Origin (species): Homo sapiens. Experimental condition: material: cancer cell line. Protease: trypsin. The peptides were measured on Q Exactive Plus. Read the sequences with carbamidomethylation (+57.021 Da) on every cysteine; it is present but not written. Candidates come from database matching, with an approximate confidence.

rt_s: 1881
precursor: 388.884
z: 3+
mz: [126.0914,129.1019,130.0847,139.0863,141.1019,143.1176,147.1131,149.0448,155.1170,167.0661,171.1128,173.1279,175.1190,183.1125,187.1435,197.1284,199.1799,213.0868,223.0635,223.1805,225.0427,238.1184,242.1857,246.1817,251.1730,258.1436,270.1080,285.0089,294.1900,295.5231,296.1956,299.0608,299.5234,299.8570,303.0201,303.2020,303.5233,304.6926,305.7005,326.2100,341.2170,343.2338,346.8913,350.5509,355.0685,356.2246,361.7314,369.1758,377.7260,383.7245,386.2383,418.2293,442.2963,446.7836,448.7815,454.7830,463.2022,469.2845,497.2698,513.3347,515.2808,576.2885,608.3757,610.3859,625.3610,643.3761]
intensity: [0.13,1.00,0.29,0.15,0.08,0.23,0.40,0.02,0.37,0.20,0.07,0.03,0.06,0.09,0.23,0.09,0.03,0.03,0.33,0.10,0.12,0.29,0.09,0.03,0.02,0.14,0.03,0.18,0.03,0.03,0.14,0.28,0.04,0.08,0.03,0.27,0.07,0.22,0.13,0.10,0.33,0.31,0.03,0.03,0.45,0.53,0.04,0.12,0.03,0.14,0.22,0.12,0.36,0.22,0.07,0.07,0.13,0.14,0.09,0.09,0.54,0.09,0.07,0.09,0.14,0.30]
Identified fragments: 129.1019 [y1-18], 130.0847 [y1-17], 147.1131 [y1], 183.1125 [b2-98], 246.1817 [y2], 258.1436 [y5(2+)], 270.1080 [internal PDG], 295.5231 [y8(3+)], 296.1956 [b3-98], 303.2020 [y3], 356.2246 [precursor-98(3+)], 369.1758 [internal PDGV], 377.7260 [y7-17(2+)], 386.2383 [y7(2+)], 418.2293 [y4], 497.2698 [y5-18], 515.2808 [y5], 625.3610 [y6-18], 643.3761 [y6]
Best candidate: S[+79.9663]LLKKPDGVK [0.99]
PTMs: phosphorylation on S1; Monoisotopic mass: 1163.6315 Da; Intensity explained: 41%; Backbone bonds with an ion: 8 of 9; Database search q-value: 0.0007; Species: Homo sapiens; Order taken from the database: S1-L2